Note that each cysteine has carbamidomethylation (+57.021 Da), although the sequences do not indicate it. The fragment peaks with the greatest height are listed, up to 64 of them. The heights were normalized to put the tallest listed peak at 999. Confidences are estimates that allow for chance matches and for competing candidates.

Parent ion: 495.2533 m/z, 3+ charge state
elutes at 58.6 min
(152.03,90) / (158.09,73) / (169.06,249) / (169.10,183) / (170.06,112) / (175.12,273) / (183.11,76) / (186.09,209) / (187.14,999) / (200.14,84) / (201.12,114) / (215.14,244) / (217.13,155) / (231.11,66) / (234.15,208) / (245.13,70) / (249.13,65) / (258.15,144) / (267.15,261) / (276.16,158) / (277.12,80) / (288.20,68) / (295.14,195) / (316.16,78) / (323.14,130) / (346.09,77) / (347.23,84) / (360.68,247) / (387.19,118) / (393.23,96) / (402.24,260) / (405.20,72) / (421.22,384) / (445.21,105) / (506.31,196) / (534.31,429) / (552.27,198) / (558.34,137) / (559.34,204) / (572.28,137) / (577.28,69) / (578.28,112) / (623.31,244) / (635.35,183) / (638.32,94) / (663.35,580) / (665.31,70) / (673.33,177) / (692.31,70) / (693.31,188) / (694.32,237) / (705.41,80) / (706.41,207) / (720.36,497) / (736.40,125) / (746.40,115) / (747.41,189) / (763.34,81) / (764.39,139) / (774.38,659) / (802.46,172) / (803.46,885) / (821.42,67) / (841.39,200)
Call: RTYIETPAFEEK, probability 0.99
Molecular formula: C67H102N16O22
Monoisotopic mass: 1482.7355 Da
Explained intensity: 32%
Residues whose order the peaks leave open: R1-Y3, E11-K12
Marked peaks:
| m/z | ion |
|---|---|
| 258.15 | y2-H2O+ |
| 276.16 | y2+ |
| 316.16 | int(PAF) |
| 360.68 | y6++ |
| 387.19 | y3-H2O+ |
| 393.23 | a3+ |
| 405.20 | y3+ |
| 421.22 | b3+ |
| 445.21 | int(PAFE) |
| 506.31 | a4+ |
| 534.31 | b4+ |
| 552.27 | y4+ |
| 623.31 | y5+ |
| 635.35 | a5+ |
| 663.35 | b5+ |
| 720.36 | y6+ |
| 736.40 | a6+ |
| 764.39 | b6+ |

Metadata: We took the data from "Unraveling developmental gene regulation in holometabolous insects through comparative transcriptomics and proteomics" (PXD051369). Species: Bombyx mori. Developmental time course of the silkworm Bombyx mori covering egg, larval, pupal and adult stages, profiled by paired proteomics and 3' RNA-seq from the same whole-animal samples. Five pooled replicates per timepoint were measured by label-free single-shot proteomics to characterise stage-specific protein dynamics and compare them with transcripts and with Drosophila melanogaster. Sample conditions: material: whole animal; time: pupa, day 3 post-pupation; stage: pupa. Digestion: trypsin. MS/MS on Orbitrap Exploris 480, fragmentation by HCD.